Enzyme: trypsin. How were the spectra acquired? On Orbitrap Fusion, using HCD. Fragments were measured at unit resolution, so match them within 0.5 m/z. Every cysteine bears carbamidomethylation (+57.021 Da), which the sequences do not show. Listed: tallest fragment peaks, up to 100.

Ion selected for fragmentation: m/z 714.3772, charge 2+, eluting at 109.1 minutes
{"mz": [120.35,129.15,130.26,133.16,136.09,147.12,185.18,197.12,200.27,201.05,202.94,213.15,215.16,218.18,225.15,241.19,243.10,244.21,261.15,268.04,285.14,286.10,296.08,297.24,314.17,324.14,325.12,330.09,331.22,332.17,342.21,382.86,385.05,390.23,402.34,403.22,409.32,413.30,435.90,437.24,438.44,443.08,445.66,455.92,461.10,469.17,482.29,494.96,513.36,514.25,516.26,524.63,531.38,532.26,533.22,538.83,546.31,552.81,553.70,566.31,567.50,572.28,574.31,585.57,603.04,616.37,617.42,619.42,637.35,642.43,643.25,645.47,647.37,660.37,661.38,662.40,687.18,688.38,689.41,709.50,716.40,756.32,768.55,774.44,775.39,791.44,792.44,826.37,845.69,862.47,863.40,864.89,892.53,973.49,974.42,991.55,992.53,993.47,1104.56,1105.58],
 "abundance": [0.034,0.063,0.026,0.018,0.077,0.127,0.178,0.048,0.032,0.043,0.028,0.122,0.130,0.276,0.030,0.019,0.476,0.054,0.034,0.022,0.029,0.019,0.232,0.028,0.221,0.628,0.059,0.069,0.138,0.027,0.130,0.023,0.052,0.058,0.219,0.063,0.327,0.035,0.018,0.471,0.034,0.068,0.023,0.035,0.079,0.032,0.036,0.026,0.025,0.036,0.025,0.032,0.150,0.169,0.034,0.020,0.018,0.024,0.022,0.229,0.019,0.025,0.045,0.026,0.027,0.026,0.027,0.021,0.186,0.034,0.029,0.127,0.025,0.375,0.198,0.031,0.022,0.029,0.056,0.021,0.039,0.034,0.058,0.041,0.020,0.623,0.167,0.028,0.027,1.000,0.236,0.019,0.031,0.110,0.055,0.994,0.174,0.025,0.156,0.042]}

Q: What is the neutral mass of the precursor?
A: Neutral mass: 1426.740 Da; formula: (m/z − 1.00728) × 2.

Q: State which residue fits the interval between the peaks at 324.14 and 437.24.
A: Delta = 113.10; match: leucine or isoleucine (L/I) (residue mass 113.08).

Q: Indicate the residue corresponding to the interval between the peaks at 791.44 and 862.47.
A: It works out to 71.03, which fits alanine (A) (residue mass 71.04).

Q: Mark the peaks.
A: y1 +K 147.12 | y2 +A 218.18 | y3 +I 331.22 | y4 +A 402.34 | y5 +E 531.38 | y6 +E 660.37 | y7 +M 791.44 | y8 +A 862.47 | y9 +E 991.55 | y10 +I 1104.56 | y10^2+ 552.81 | b2 +(pyro)-QI 225.15 | b3 +V 324.14 | b4 +I 437.24 | b5 +E 566.31 | b6 +A 637.35 | b7 +M 768.55 | y1-H2O 129.15 | y3-NH3 314.17 | y5-H2O 513.36 | y5-NH3 514.25 | y6-H2O 642.43 | y7-NH3 774.44 | y9-H2O 973.49 | b6-H2O 619.42 | a2 197.12 | a3 296.08 | a4 409.32 | y4 13C 403.22 | b4 13C 438.44 | b5 13C 567.50 | y6 13C 661.38 | y7-NH3 13C 775.39 | y7 13C 792.44 | y8 13C 863.40 | y9 13C 992.53 | y10 13C 1105.58

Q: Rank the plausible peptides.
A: (pyro)-QIVIEAMEEAIAK (firm)

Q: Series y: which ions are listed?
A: y1, y2, y3, y4, y5, y6, y7, y8, y9 and y10.

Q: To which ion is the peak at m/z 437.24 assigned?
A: mz=437.24; ion=b4; description=the first 4 residues (QIVI), charge 1+

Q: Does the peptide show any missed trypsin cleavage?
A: No site was missed.